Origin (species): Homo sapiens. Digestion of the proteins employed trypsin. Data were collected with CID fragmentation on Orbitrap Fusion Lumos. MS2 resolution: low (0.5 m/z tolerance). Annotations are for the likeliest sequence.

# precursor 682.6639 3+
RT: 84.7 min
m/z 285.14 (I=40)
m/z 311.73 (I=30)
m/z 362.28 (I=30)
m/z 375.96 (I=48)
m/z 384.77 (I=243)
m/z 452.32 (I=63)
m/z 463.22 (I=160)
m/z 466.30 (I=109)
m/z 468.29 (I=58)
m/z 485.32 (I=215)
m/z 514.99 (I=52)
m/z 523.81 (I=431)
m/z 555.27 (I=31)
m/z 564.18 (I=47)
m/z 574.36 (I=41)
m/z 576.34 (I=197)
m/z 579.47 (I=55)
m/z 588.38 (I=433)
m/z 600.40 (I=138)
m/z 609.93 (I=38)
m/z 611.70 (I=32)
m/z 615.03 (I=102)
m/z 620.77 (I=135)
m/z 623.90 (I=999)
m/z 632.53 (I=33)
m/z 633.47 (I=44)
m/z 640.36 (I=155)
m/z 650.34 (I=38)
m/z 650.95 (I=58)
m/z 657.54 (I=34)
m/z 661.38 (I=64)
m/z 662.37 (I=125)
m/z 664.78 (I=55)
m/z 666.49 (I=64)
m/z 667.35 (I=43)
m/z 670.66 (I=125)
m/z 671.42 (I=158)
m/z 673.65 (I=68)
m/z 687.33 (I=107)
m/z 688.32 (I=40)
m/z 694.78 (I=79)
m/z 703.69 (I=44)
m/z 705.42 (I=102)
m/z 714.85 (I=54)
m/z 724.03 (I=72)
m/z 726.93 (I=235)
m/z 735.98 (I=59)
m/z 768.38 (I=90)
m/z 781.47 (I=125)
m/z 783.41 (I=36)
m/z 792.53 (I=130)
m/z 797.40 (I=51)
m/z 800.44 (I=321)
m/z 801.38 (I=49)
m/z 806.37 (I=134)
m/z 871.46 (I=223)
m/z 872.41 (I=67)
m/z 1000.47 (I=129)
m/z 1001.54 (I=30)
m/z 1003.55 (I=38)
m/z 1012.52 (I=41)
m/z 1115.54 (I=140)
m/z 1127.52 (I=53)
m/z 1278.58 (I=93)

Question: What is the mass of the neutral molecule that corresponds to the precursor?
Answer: Subtract 1.00728 from the m/z and multiply the result by 3: 2044.970 Da.

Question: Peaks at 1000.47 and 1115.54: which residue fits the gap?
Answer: A residue mass of 115.03, that of aspartate (D), matches the observed gap of 115.07.

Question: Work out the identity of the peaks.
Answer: 485.32 = y3+ +YFR, 600.40 = y4+ +D, 687.33 = y5+ +S, 800.44 = y6+ +I, 871.46 = y7+ +A, 1000.47 = y8+ +E, 1115.54 = y9+ +D, 1278.58 = y10+ +Y, 640.36 = b4+, 768.38 = b5+ +Q, 384.77 = b5++, 466.30 = b6++ +Y, 523.81 = b7++ +D, 588.38 = b8++ +E, 623.90 = b9++ +A, 724.03 = b11++ +IS, 783.41 = y6-NH3+, 615.03 = b9-H2O++, 671.42 = b10-H2O++, 714.85 = b11-H2O++, 688.32 = y5+ isotope, 801.38 = y6+ isotope, 872.41 = y7+ isotope, 1001.54 = y8+ isotope

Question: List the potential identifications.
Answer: (tmt)-THTAQYDEAISDYFR - almost certain

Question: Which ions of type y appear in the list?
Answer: y3, y4, y5, y6, y7, y8, y9 and y10.

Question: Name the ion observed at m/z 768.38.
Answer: The ion observed at m/z 768.38 is b5+. It represents the first 5 residues (THTAQ), charge 1+.